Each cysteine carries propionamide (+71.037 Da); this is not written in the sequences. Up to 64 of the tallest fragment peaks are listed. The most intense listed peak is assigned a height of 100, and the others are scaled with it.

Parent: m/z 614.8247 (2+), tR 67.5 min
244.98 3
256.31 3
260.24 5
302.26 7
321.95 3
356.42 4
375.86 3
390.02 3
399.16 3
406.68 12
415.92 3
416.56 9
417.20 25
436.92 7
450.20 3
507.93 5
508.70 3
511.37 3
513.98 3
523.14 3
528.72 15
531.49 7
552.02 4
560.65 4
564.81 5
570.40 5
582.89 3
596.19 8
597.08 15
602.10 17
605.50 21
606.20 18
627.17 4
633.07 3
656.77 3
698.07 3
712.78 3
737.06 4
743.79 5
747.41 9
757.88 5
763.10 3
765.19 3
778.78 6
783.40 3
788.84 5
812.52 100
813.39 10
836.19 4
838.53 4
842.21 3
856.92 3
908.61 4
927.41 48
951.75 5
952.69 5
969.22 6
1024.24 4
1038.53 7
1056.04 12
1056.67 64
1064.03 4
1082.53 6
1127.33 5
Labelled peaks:
m/z 260.24: y2
m/z 302.26: b3
m/z 406.68: y8²⁺
m/z 416.56: y4
m/z 417.20: b4
m/z 528.72: y10²⁺
m/z 531.49: y5
m/z 602.10: y6
m/z 606.20: precursor-H2O²⁺
m/z 812.52: y8
m/z 927.41: y9
m/z 1038.53: y10-H2O
m/z 1056.67: y10
m/z 1082.53: b11
Top hit: TAEDPLADGVLK
Conf.: near certain, 99%
Molecular formula: C53H89N13O20
Precursor mass error: +0.1 ppm
Explained intensity: 58%
Bonds covered: 8 of 11
Protein: Basic amino acid ABC transporter substrate-binding protein (CPZ25_003260, A0A4V1GLN2)
Residues: 29-40
Organism: Eubacterium maltosivorans
Measured neutral mass: 1227.635 Da
Residues whose order the peaks leave open: T1-A2, P5-L6, G9-V10

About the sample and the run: The sample was taken from Eubacterium maltosivorans. Eubacterium maltosivorans, a human intestinal acetogen, was grown on lactate plus acetate, on H2/CO2, or on glucose to find proteins involved in lactate use and in the Wood-Ljungdahl pathway. Cell proteomes from each growth condition (three biological replicates each) were compared. Sample details: material: cells; time: late exponential phase. Peptides were generated by digestion with trypsin. Acquisition: CID on LTQ Orbitrap. Expect fragment mass errors of up to 0.5 m/z.